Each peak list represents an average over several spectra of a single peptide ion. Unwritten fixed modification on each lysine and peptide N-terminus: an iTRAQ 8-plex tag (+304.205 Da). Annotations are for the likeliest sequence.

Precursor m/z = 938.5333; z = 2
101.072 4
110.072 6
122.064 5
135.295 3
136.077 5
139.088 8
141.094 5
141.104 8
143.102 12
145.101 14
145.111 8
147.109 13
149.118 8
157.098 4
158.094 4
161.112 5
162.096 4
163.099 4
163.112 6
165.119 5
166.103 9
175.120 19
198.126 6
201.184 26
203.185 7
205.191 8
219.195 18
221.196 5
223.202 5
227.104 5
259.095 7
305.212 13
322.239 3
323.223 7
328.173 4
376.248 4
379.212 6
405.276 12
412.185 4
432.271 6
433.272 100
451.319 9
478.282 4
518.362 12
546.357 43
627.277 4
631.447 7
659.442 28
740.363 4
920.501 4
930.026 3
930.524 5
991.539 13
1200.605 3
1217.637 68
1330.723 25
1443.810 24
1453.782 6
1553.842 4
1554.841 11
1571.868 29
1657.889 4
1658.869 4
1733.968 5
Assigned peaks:
mz,ion
175.120,y1 +R
379.212,y3 +GF
478.282,y4 +V
920.501,y8
991.539,y9 +A
1217.637,y11 +PE
1330.723,y12 +L
1443.810,y13 +I
433.272,b1 +Q
546.357,b2 +I
659.442,b3 +L
158.094,y1-NH3
1200.605,y11-NH3
405.276,a1
518.362,a2
631.447,a3
930.026,precursor-NH3 2+
157.098,VG internal
227.104,PE internal
412.185,PEAN internal
627.277,PEANSQ internal
101.072,imm(Q)
305.212,intact tag
930.524,precursor-NH3 2+ 13C
Top hit: QILPEANSQIVGFR - 0.99
Cleavages seen: 8 of 13
Protein match: ADP-L-glycero-D-manno-heptose-6-epimerase (hldD, P67910)

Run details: The sample material stems from Escherichia coli. Fragmentation method: HCD.